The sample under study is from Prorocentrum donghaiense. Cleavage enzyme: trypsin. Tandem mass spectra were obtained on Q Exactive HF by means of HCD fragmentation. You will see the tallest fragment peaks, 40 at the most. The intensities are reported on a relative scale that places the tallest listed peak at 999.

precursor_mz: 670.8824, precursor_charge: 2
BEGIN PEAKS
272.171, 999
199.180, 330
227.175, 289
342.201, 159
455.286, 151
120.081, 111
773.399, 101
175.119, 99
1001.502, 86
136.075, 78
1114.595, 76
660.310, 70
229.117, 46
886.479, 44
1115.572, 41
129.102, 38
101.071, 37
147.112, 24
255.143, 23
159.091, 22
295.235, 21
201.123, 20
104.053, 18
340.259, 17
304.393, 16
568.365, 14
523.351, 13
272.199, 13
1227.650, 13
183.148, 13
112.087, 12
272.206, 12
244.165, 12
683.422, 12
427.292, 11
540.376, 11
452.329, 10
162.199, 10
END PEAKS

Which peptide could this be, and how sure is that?
LLIDILWSDPR
Chance of being right: 99%

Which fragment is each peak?
112.087 = imm R-NH3, 159.091 = imm W, 175.119 = y1, 199.180 = a2, 201.123 = int(ID-CO), 227.175 = b2, 229.117 = int(ID), 255.143 = y2-NH3, 272.171 = y2, 340.259 = b3, 342.201 = int(LID), 427.292 = a4, 455.286 = b4, 540.376 = a5, 568.365 = b5, 660.310 = y5, 773.399 = y6, 886.479 = y7, 1001.502 = y8, 1114.595 = y9